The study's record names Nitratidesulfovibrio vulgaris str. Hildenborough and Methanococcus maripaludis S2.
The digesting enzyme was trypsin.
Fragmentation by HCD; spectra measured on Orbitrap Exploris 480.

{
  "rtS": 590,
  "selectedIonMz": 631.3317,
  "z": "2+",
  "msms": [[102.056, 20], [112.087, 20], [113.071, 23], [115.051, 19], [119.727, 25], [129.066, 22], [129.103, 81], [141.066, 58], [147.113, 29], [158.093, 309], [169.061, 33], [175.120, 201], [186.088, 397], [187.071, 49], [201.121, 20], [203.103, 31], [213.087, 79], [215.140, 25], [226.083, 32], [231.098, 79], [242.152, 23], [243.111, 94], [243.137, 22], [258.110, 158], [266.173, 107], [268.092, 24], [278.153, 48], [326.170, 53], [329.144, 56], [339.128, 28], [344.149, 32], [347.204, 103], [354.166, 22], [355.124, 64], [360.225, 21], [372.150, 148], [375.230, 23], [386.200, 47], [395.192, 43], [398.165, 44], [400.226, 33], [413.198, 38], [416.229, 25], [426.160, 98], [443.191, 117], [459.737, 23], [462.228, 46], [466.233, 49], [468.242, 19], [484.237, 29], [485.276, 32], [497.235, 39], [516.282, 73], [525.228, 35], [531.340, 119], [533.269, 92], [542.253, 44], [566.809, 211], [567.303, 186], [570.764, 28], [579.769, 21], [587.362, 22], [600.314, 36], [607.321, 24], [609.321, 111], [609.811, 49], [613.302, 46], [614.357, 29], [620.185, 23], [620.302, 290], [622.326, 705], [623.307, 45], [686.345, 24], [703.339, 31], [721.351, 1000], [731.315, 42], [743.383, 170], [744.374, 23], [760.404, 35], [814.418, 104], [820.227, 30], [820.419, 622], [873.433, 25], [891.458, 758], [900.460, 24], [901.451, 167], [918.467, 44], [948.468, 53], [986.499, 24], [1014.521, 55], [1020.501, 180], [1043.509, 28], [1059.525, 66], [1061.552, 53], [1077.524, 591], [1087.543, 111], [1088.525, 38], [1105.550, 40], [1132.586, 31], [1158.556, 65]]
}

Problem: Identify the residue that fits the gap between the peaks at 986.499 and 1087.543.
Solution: Between the peaks lies a gap of 101.044, matching threonine (T), for which the residue mass is 101.048.

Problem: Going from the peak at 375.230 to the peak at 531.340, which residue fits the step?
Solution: Taking the difference yields 156.110, in agreement with arginine (R), residue mass 156.101.

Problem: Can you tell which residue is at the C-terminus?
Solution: Arginine (R)

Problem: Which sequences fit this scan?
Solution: ETLSAGGDRVTR [0.99]

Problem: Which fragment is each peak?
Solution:
a1: 102.056
imm. R-NH3: 112.087
y1-NH3: 158.093
y1: 175.120
a2: 203.103
b2-H2O: 213.087
b2: 231.098
b3-H2O: 326.170
y3: 375.230
b4-H2O: 413.198
y8 2+: 416.229
y9 2+: 459.737
b5-H2O: 484.237
y10 2+: 516.282
y4: 531.340
y11 2+: 566.809
prec-H2O 2+: 622.326
y6-NH3: 686.345
b8: 731.315
y7-NH3: 743.383
y7: 760.404
y8-NH3: 814.418
y9-H2O: 900.460
y9-NH3: 901.451
y9: 918.467
b10: 986.499
y10-NH3: 1014.521
b11: 1087.543
y11: 1132.586
Apparently also in the isolation window: NAGEAVTSADTAR, 2+, precursor 631.80. Ions: b2 186.088, b3 243.111, y3 347.204, b4 372.150, b5 443.191, y4 462.228, y5 533.269, b6 542.253, y6 620.302, y7 721.351, y8 820.419, y9 891.458, y10 1020.501, y11 1077.524